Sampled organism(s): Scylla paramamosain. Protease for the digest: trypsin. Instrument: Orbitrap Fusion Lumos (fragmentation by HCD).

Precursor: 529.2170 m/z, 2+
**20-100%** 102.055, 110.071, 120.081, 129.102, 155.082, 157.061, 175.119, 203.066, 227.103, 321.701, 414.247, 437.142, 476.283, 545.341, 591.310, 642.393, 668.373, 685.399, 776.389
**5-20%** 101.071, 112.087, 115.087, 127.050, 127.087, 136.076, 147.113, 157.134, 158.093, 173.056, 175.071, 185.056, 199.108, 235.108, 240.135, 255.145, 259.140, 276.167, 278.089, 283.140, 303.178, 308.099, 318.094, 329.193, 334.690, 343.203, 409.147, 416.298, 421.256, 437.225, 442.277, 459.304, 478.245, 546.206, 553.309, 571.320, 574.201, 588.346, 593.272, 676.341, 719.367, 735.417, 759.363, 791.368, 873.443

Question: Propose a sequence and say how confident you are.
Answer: SDDFDGM[Oxidation]VR
Estimated probability: 99%

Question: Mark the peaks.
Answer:
immonium R-NH3	112.087
immonium F	120.081
y1-NH3+	158.093
a2+	175.071
y1+	175.119
b2-H2O+	185.056
b2+	203.066
b3+	318.094
y4-CH4SO+	414.247
y4+	478.245
y5+	593.272
y6-CH4SO+	676.341
y7-CH4SO+	791.368

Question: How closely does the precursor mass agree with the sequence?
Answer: That is an error of +1.2 ppm, since the calculated m/z is 529.2164.

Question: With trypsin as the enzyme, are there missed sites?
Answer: No missed sites.

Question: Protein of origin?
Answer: Uncharacterized protein (O3P69_020169, A0AAW0TK34), residues 111 to 119.